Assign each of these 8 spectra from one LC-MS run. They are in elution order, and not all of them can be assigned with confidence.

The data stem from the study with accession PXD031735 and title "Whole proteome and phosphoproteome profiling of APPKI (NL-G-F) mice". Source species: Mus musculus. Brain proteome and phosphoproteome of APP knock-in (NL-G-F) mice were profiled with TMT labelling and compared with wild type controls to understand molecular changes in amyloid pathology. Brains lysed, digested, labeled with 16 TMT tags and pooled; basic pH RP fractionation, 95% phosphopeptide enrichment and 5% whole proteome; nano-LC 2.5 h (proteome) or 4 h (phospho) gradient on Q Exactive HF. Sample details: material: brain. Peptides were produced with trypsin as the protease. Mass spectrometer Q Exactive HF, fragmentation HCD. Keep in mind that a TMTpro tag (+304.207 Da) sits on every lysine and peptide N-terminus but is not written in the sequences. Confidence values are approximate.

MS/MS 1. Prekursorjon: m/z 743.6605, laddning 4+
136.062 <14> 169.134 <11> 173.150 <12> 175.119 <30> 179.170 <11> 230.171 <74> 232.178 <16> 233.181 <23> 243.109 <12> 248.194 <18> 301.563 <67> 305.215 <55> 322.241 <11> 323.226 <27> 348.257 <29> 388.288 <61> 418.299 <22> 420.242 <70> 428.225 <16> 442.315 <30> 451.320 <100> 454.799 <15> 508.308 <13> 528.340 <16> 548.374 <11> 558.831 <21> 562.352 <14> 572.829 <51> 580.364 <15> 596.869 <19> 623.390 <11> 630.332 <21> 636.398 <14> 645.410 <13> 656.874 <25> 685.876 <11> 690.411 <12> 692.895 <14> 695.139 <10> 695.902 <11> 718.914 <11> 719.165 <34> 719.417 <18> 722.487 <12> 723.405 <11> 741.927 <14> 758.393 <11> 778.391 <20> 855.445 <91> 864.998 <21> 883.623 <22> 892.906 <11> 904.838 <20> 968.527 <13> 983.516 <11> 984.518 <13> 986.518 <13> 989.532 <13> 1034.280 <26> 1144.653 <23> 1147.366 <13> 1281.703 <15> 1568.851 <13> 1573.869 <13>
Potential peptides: {"DKYEPAAVS(+79.97)EHGDKK picked at isotope +1": "99%"}
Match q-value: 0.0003
Peaks accounted for:
* 305.215 = tag ion
* 420.242 = b1
* 442.315 = y2(2+)
* 451.320 = y1
* 508.308 = b3(2+)
* 528.340 = y4(2+)
* 572.829 = b4(2+)
* 596.869 = y5(2+)
* 656.874 = b6(2+)
* 695.902 = y7-H3PO4(2+)
* 718.914 = p-H3PO4(4+)
* 719.165 = p-H3PO4(4+)+i
* 719.417 = p-H3PO4(4+)+2i
* 741.927 = b8(2+)
* 864.998 = y11-H3PO4(2+)
* 883.623 = y2
* 1144.653 = b4

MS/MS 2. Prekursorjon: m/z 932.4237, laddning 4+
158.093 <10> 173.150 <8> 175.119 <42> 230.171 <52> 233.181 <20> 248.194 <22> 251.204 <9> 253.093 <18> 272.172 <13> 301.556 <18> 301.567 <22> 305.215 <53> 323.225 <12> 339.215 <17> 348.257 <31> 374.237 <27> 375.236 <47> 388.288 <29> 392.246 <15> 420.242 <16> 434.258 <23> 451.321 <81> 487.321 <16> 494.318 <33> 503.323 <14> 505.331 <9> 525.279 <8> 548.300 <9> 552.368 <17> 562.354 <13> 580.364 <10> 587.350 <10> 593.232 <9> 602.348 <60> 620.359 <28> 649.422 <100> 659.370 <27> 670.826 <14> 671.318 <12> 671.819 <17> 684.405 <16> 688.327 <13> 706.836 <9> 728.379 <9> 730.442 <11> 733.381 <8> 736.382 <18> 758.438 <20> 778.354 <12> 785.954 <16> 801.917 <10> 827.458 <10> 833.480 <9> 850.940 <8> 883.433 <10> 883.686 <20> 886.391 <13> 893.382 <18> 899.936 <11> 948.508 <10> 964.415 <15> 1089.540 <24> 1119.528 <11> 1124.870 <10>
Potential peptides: {"EQSGGEEKDDDEFHKS(+79.97)ES(+79.97)EDSIR picked at isotope +1": "50%", "EQS(+79.97)GGEEKDDDEFHKSES(+79.97)EDSIR picked at isotope +1": "5%"}
Positional isomers that this scan does not fully resolve.
Peaks accounted for (best match):
* 158.093 = y1-NH3
* 175.119 = y1
* 305.215 = tag ion
* 375.236 = y3
* 434.258 = b1
* 688.327 = y6-H3PO4
* 899.936 = b11(2+)
* 964.415 = y12(2+)

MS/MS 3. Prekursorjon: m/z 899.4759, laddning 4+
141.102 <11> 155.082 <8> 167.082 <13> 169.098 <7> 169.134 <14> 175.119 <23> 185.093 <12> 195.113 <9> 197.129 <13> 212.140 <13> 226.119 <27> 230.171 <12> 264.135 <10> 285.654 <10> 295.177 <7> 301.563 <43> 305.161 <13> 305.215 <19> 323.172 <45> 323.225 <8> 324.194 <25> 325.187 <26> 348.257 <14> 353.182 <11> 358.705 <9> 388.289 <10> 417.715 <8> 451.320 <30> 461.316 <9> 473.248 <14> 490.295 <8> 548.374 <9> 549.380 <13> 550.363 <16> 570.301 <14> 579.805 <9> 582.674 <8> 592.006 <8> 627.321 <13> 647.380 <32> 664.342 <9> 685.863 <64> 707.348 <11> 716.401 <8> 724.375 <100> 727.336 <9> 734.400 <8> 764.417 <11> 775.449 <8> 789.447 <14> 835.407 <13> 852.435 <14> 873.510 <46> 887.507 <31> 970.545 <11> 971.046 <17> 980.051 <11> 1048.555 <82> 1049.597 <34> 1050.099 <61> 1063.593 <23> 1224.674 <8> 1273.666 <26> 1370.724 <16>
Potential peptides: {"RAN(+0.98)S(+79.97)VQAARPAPAPVPSPAPPQPVQPGPPGGSR picked at isotope +1": "90%"}
Peaks accounted for:
* 141.102 = int PA-CO
* 155.082 = int PG
* 167.082 = int PS-H2O
* 169.098 = int PA
* 169.134 = int PV-CO
* 175.119 = y1
* 185.093 = int PS
* 195.113 = int PP
* 197.129 = int PV
* 226.119 = int PQ
* 285.654 = y6(2+)
* 305.161 = y7-H2O(2+)
* 305.215 = tag ion
* 323.172 = int PPQ
* 324.194 = b3(2+)
* 325.187 = int QPV
* 353.182 = int PSPA
* 358.705 = b4-H3PO4(2+)
* 417.715 = y9-H2O(2+)
* 461.316 = b1
* 473.248 = y5
* 570.301 = y6
* 579.805 = y12-H2O(2+)
* 627.321 = y7
* 647.380 = b3
* 685.863 = y14(2+)
* 707.348 = y8-NH3
* 716.401 = b4-H3PO4
* 724.375 = y8
* 789.447 = b13-H3PO4(2+)
* 835.407 = y9-NH3
* 852.435 = y9
* 887.507 = b15-H3PO4(2+)
* 1048.555 = y11
* 1063.593 = b19-H3PO4(2+)
* 1224.674 = b22-H3PO4(2+)
* 1273.666 = y13
* 1370.724 = y14

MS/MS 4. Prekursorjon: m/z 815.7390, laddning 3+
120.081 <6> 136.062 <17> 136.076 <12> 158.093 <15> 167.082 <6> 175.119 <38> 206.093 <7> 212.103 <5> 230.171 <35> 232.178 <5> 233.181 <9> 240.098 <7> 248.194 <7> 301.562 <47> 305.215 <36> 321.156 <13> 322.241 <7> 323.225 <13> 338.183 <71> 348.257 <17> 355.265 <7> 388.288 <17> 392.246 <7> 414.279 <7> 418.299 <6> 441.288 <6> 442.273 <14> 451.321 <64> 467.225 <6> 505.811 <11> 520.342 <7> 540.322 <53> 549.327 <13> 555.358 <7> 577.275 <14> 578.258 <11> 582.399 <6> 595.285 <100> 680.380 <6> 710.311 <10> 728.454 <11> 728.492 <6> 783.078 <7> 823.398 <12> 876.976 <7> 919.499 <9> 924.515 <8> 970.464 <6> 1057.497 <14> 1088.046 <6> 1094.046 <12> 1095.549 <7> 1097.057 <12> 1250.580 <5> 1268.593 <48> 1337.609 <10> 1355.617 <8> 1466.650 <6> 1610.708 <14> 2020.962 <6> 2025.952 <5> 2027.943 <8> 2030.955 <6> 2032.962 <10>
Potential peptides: {"KGSES(+79.97)PNSFLDQEYR": "99%"}
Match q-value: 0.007
Peaks accounted for:
* 120.081 = imm. F
* 136.076 = imm. Y
* 158.093 = y1-NH3
* 175.119 = y1
* 212.103 = int PN
* 305.215 = tag ion
* 321.156 = y2-NH3
* 338.183 = y2
* 441.288 = b3(2+)
* 467.225 = y3
* 505.811 = b4(2+)
* 540.322 = b5-H3PO4(2+)
* 577.275 = y4-H2O
* 578.258 = y4-NH3
* 595.285 = y4
* 710.311 = y5
* 783.078 = p-H3PO4(3+)
* 823.398 = y6
* 876.976 = b11-H3PO4(2+)
* 970.464 = y7
* 1057.497 = y8
* 1250.580 = y10-H2O
* 1268.593 = y10
* 1337.609 = y11-H3PO4
* 1466.650 = y12-H3PO4
* 1610.708 = y14-H3PO4

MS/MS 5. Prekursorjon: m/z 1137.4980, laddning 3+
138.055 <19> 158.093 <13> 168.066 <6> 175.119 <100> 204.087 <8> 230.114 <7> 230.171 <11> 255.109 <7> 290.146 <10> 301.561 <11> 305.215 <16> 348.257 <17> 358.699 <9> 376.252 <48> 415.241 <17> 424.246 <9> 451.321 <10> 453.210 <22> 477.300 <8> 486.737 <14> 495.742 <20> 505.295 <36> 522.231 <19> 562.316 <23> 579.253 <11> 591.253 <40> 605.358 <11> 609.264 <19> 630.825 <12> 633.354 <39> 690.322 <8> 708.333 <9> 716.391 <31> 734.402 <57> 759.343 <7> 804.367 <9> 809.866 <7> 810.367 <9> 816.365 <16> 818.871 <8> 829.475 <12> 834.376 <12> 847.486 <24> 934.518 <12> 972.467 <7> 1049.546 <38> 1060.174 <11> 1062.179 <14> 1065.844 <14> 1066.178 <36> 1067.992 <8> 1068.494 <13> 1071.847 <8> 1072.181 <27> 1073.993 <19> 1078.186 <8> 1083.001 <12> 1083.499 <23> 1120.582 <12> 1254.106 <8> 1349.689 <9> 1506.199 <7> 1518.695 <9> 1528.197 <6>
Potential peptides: {"AEGATLSN(+0.98)ATGAVESTSQAGDRGS(+79.97)VS(+79.97)SYDR picked at isotope +1": "90%"}
Peaks accounted for:
* 158.093 = y1-NH3
* 175.119 = y1
* 230.114 = int GAT
* 290.146 = y2
* 305.215 = tag ion
* 348.257 = a1
* 376.252 = b1
* 453.210 = y3
* 477.300 = a2
* 505.295 = b2
* 522.231 = y4-H2O
* 562.316 = b3
* 605.358 = a4
* 609.264 = y5-H3PO4
* 633.354 = b4
* 708.333 = y6-H3PO4
* 716.391 = b5-H2O
* 734.402 = b5
* 829.475 = b6-H2O
* 847.486 = b6
* 934.518 = b7
* 1049.546 = b8
* 1120.582 = b9
* 1349.689 = b12

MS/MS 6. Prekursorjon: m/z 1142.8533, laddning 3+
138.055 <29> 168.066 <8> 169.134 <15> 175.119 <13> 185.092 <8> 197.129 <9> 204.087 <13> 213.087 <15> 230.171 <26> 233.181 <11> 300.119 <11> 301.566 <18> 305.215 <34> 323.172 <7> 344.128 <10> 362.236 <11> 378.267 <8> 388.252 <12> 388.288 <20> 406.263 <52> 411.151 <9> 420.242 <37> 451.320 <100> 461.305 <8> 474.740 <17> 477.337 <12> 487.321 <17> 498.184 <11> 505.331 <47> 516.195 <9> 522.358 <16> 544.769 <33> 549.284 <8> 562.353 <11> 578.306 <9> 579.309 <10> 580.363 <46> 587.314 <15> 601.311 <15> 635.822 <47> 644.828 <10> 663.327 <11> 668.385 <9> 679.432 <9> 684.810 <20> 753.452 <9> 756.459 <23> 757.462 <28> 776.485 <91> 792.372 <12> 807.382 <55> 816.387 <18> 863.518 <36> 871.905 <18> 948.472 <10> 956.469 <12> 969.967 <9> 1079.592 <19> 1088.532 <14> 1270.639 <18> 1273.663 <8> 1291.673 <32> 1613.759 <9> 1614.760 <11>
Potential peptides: {"DENERAS(+79.97)LS(+79.97)PMDEPVPDSESPVEK picked at isotope +1": "99%"}
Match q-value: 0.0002
Peaks accounted for:
* 169.134 = int PV-CO
* 185.092 = int SP
* 197.129 = int PV
* 213.087 = int PD
* 300.119 = int PDS
* 305.215 = tag ion
* 344.128 = int PMD
* 420.242 = b1
* 451.320 = y1
* 474.740 = b5(2+)
* 516.195 = int PDSES
* 544.769 = b7-H3PO4(2+)
* 549.284 = b2
* 562.353 = y2-H2O
* 580.363 = y2
* 601.311 = b8-H3PO4(2+)
* 663.327 = b3
* 679.432 = y3
* 684.810 = b9-H3PO4(2+)
* 776.485 = y4
* 792.372 = b4
* 863.518 = y5
* 948.472 = b5
* 1079.592 = y7
* 1088.532 = b7-H3PO4
* 1273.663 = y9-H2O
* 1291.673 = y9

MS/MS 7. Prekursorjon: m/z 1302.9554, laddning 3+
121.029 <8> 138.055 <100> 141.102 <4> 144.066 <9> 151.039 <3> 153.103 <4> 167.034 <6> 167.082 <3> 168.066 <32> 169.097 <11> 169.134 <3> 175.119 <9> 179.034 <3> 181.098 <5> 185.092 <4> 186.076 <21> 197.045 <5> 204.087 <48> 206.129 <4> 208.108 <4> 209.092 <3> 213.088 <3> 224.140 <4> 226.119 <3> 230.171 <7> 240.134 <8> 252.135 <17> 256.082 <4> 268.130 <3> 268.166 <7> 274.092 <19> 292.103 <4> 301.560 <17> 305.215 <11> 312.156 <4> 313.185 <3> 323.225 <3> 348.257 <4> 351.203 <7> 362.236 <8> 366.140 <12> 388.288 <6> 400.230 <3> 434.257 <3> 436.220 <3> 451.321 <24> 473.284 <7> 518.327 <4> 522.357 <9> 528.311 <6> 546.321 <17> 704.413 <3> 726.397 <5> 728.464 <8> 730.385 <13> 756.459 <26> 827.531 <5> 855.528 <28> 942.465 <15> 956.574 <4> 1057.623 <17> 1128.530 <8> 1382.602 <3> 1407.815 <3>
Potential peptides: {"GPSPLVTM(+15.99)T(+79.97)PAVPAVTPVDEESSDGEPDQEAVQR picked at isotope +1": "30%", "GPSPLVTM(+15.99)TPAVPAVT(+79.97)PVDEESSDGEPDQEAVQR picked at isotope +1": "25%", "GPSPLVTM(+15.99)TPAVPAVTPVDEESS(+79.97)DGEPDQEAVQR picked at isotope +1": "15%", "GPSPLVTM(+15.99)TPAVPAVTPVDEES(+79.97)SDGEPDQEAVQR picked at isotope +1": "15%"}
Positional isomers that this scan does not fully resolve.
Peaks accounted for (best match):
* 175.119 = y1
* 268.166 = int PAV
* 305.215 = tag ion
* 312.156 = int PVD
* 362.236 = b1
* 473.284 = y4
* 518.327 = a3
* 528.311 = b3-H2O
* 546.321 = b3
* 728.464 = a5
* 730.385 = y6
* 756.459 = b5
* 827.531 = a6
* 855.528 = b6
* 942.465 = y8
* 956.574 = b7
* 1128.530 = y10

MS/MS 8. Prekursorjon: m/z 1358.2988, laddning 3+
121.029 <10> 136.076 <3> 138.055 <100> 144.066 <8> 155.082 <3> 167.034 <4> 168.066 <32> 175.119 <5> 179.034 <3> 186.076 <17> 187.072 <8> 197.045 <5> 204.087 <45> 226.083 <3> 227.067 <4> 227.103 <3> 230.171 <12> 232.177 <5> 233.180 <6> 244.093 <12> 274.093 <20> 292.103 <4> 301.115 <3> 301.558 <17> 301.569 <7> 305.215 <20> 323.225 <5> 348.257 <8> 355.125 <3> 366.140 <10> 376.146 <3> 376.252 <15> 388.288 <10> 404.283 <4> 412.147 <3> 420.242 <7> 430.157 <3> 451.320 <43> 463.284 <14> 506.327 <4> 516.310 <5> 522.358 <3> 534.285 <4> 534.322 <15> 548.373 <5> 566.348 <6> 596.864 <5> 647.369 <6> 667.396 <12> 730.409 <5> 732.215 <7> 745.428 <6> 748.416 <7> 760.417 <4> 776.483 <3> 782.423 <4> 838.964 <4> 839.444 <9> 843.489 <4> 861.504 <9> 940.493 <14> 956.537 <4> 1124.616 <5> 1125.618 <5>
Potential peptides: {"ASAPEKLS(+79.97)DGEYIS(+79.97)DGEEGEDAITGDTDK picked at isotope +1": "45%", "ASAPEKLS(+79.97)DGEY(+79.97)ISDGEEGEDAITGDTDK picked at isotope +1": "40%", "ASAPEKLSDGEY(+79.97)IS(+79.97)DGEEGEDAITGDTDK picked at isotope +1": "5%"}
Positional isomers that this scan does not fully resolve.
Peaks accounted for (best match):
* 136.076 = imm. Y
* 305.215 = tag ion
* 348.257 = a1
* 376.252 = b1
* 451.320 = y1
* 463.284 = b2
* 506.327 = a3
* 516.310 = b3-H2O
* 534.322 = b3
* 566.348 = y2
* 596.864 = b6(2+)
* 667.396 = y3
* 745.428 = b9-H3PO4(2+)
* 760.417 = b5
* 782.423 = y4
* 839.444 = y5
* 940.493 = y6
* 1124.616 = y8
* 1125.618 = y8+i